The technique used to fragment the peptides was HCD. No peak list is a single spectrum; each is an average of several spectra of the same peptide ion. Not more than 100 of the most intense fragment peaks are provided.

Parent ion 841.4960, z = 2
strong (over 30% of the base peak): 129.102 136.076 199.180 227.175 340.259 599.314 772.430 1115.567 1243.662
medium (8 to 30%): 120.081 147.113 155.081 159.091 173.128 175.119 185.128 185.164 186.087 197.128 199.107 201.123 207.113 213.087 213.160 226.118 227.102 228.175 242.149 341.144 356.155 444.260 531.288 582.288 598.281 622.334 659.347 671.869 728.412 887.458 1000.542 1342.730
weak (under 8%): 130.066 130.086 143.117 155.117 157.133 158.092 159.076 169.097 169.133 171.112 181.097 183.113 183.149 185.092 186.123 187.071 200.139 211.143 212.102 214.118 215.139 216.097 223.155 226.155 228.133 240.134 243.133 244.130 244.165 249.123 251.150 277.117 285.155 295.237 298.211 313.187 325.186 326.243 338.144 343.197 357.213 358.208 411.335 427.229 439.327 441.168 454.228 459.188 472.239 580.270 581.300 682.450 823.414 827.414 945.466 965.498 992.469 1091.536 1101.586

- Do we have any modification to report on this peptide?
  No.

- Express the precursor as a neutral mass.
  Neutral mass: 1680.977 Da; formula: (m/z − 1.00728) × 2.

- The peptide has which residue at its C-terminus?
  The residue is arginine (R).

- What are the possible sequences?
  LLLVKDIDIQSPTAR [0.99]

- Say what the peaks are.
  158.09: y1-NH3
175.12: y1
199.18: a2
227.18: b2
228.18: b2 isotope
326.24: LLV internal
340.26: b3
343.20: VKD internal
357.21: KDI internal
411.34: a4
427.23: y4-NH3
439.33: b4
444.26: y4
472.24: KDID internal
531.29: y5
622.33: y11++
659.35: y6
671.87: y12++
682.45: b6
728.41: y13++
772.43: y7
887.46: y8
1000.54: y9
1115.57: y10
1243.66: y11
1342.73: y12

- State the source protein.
  Elongation factor P-like protein (yeiP, P0A6N8), residues 19 to 33.

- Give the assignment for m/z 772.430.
  At m/z 772.430 the ion is y7, which denotes the last 7 residues (IQSPTAR), charge 1+.